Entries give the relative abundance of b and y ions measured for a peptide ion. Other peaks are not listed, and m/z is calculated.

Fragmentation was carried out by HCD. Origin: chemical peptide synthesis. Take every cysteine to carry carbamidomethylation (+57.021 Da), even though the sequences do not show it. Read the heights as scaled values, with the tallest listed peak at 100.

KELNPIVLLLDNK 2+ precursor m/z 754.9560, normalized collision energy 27
258.145	10	b2
261.156	60	y2
371.229	30	b3
376.183	30	y3
485.272	20	b4
489.267	30	y4
602.351	20	y5
695.409	10	b6
715.435	30	y6
794.477	30	b7
814.503	20	y7
907.561	30	b8
1020.645	30	b9
1024.640	100	y9
1133.729	20	b10
1138.683	30	y10
1248.756	30	b11
1251.767	30	y11
1380.810	20	y12

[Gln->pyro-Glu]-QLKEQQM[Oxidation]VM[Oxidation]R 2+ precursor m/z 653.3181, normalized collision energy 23
175.119	50	y1
322.154	36	y2
353.218	31	b3
421.223	32	y3
482.261	79	b4
541.260	100	y8 2+
568.258	57	y4
610.320	34	b5
696.317	68	y5
738.378	24	b6
824.375	87	y6
953.418	95	y7
1131.517	40	b9

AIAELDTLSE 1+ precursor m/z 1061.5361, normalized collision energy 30
185.128	44	b2
235.092	13	y2
256.166	46	b3
385.208	100	b4
498.292	34	b5
613.319	20	b6
714.367	52	b7
827.451	8	b8

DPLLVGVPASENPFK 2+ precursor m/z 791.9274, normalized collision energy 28
213.087	7	b2
326.171	71	b3
391.234	6	y3
439.255	65	b4
445.224	2	y8 2+
505.277	6	y4
538.324	34	b5
595.345	27	b6
634.320	1	y5
694.413	27	b7
721.352	3	y6
791.466	1	b8
889.441	100	y8
988.510	10	y9
1045.531	77	y10
1144.600	48	y11
1257.684	10	y12

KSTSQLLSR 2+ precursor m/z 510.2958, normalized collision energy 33
175.119	7	y1
216.134	6	b2
262.151	6	y2
317.182	1	b3
375.235	7	y3
488.319	10	y4
616.378	10	y5
645.357	2	b6
703.410	25	y6
758.441	2	b7
804.457	50	y7
891.489	100	y8

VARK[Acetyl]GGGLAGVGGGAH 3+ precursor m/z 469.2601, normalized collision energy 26
156.077	29	y1
171.113	1	b2
227.114	4	y2
249.127	11	y6 2+
284.135	5	y3
313.156	5	y8 2+
334.696	7	b7 2+
341.157	12	y4
391.238	19	b8 2+
398.178	100	y5
426.756	9	b9 2+
455.267	15	b10 2+
497.247	16	y6
497.319	2	b4
504.801	3	b11 2+
554.268	74	y7
611.362	6	b6
618.334	6	y14 2+
625.305	42	y8
653.852	7	y15 2+
668.384	29	b7
781.468	41	b8
852.505	14	b9
909.526	37	b10

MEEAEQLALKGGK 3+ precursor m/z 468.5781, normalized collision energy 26
147.113	1	y1
261.090	37	b2
261.156	12	y3
287.190	4	y6 2+
343.732	2	y7 2+
389.251	8	y4
390.133	7	b3
407.761	4	y8 2+
461.170	4	b4
472.282	11	y9 2+
502.335	13	y5
507.801	31	y10 2+
572.322	100	y11 2+
573.372	32	y6
590.213	4	b5
636.843	89	y12 2+
686.456	17	y7
718.271	8	b6
814.515	8	y8
831.355	2	b7
943.557	5	y9
1014.594	3	y10

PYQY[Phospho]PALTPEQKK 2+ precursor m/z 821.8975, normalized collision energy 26
147.113	5	y1
261.123	14	b2
275.208	4	y2
389.182	30	b3
629.362	55	y5
632.212	75	b4
691.839	14	y11 2+
730.409	39	y6
773.371	45	y12 2+
913.386	30	b7
1011.583	100	y9
1014.433	32	b8
1254.613	25	y10